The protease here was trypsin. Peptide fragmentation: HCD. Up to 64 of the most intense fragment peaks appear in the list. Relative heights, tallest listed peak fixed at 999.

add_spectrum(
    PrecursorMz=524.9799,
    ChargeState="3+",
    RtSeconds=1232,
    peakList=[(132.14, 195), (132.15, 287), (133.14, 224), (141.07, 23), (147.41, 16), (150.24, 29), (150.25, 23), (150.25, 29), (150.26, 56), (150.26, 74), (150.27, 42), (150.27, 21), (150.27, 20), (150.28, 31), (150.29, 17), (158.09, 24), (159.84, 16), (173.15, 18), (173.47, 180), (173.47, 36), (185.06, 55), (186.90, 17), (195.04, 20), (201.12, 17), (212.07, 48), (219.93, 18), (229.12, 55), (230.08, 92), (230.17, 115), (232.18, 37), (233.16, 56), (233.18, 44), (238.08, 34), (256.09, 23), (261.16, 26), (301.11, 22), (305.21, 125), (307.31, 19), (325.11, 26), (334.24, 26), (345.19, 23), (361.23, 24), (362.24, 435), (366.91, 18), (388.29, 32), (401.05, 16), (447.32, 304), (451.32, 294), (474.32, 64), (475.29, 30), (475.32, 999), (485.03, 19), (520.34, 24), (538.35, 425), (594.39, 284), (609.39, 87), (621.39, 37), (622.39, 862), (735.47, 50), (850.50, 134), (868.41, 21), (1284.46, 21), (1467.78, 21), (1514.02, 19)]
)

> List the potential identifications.
(+304.21)-GLFIDNASK(+304.21)
Confidence in the match: almost certain, 99%
Could also be: n/a

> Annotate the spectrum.
- ID-CO internal, 201.12
- ID internal, 229.12
- DN internal, 230.08
- LF-CO internal, 233.16
- LF internal, 261.16
- DNA internal, 301.11
- whole tag, 305.21
- a1+, 334.24
- b1+, 362.24
- a2+, 447.32
- y1+, 451.32
- b2+, 475.32
- y2-H2O+, 520.34
- y2+, 538.35
- a3+, 594.39
- y3+, 609.39
- b3+, 622.39
- b4+, 735.47
- b5+, 850.50